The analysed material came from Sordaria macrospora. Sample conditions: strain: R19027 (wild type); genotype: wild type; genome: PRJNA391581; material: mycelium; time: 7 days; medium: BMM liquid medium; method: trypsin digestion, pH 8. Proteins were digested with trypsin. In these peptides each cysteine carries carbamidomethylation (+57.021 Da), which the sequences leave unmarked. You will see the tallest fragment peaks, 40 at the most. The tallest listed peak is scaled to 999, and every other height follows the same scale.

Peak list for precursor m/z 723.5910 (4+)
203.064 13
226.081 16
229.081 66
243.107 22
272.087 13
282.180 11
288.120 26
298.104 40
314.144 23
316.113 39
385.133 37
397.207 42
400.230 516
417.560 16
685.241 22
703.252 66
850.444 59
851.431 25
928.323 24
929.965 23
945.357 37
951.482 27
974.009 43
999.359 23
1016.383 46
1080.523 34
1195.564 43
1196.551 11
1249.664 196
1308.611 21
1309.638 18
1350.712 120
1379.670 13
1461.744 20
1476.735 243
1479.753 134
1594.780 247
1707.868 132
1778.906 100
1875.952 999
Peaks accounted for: y3 +PQR = 400.230, y11 = 1249.664, y12 +T = 1350.712, y13 +E = 1479.753, y14 +D = 1594.780, y15 +I = 1707.868, y16 +A = 1778.906, y17 +P = 1875.952, y18++ +A = 974.009, b2 +(+42.01)-AD = 229.081, b3 +S = 316.113, b7 = 703.252, b9 +NQ = 945.357, b10 +A = 1016.383, y13-H2O = 1461.744, y17-NH3++ = 929.965, b3-H2O = 298.104, b4-H2O = 385.133, b7-H2O = 685.241, b9-NH3 = 928.323, b10-NH3 = 999.359, a3 = 288.120, int. DS = 203.064, int. NQ = 243.107, int. PAI = 282.180, int. ANQ = 314.144, int. PAID = 397.207
Rank 1: (+42.01)-ADSSDNANQAPAIDETPISPSRPDPQR
ID confidence: probable, 90%
Mods: acetylation on the N-terminus; Elemental formula: C118H187N37O48; Precursor error: +0.7 ppm; Explained intensity: 85%; Taxon: Sordaria macrospora; Order taken from the database: A1-D2, S4-A7, N8-Q9, P17-D24, P25-R27